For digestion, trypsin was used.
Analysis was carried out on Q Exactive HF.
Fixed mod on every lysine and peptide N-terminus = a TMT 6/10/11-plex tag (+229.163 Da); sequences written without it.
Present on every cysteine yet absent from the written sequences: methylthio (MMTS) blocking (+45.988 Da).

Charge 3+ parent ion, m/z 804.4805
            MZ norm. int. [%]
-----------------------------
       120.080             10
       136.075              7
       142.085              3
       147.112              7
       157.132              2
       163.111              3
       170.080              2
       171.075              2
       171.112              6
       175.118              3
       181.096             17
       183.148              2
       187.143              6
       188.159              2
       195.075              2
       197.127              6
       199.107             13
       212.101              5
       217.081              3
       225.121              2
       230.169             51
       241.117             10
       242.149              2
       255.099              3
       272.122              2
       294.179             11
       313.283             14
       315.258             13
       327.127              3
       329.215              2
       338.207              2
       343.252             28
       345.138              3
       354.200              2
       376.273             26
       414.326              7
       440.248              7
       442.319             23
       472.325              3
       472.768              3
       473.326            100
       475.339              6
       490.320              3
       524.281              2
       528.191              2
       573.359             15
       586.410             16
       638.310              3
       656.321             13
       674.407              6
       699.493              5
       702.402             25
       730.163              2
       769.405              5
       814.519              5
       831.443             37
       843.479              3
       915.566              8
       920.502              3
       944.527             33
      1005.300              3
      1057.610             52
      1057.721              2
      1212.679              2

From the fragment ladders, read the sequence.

The neutral mass of the precursor (m/z 804.4805, 3+) is 2410.420 Da.

y series, C-terminal end first, starting from the mass of water plus a proton (19.018):
y1 376.273: +357.255 = K(+229.16)
y2 473.326: +97.053 = P
y3 586.410: +113.084 = L/I
y4 699.493: +113.083 = L/I
y5 814.519: +115.026 = D
y6 915.566: +101.047 = T
Intact peptide (MH+) less the final y ion: 1495.86 = an unread stretch

Beginning at a proton (1.007), read the b ions from the N-terminus:
b1 343.252: +342.245 = L/I with the terminal +229.16
b2 442.319: +99.067 = V
b3 573.359: +131.040 = M
b4 702.402: +129.043 = E
b5 831.443: +129.041 = E
b6 944.527: +113.084 = L/I
b7 1057.610: +113.083 = L/I

b 1057.610 plus y 915.566 differs from the neutral mass plus two protons by 439.26 = an unread stretch

Partial sequence: LVMEELL{439.26}TDLLPK. Leu and Ile weigh the same, so both are written L.

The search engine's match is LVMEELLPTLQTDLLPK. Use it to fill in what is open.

439.26 = PTLQ (calculated 439.243)
Total: 2410.416 Da calculated, 2410.420 Da from the precursor.

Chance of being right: 90%
Marked peaks:
mz,ion
171.112,internal-PT-CO
181.096,internal-PT-H2O
199.107,internal-PT
217.081,internal-TD
230.169,whole tag
242.149,internal-LQ
315.258,a1
327.127,internal-QTD-H2O
343.252,b1
345.138,internal-QTD
376.273,y1
414.326,a2
440.248,internal-PTLQ
442.319,b2
473.326,y2
573.359,b3
586.410,y3
656.321,internal-PTLQTD
674.407,a4
699.493,y4
702.402,b4
814.519,y5
831.443,b5
915.566,y6
944.527,b6
1057.610,b7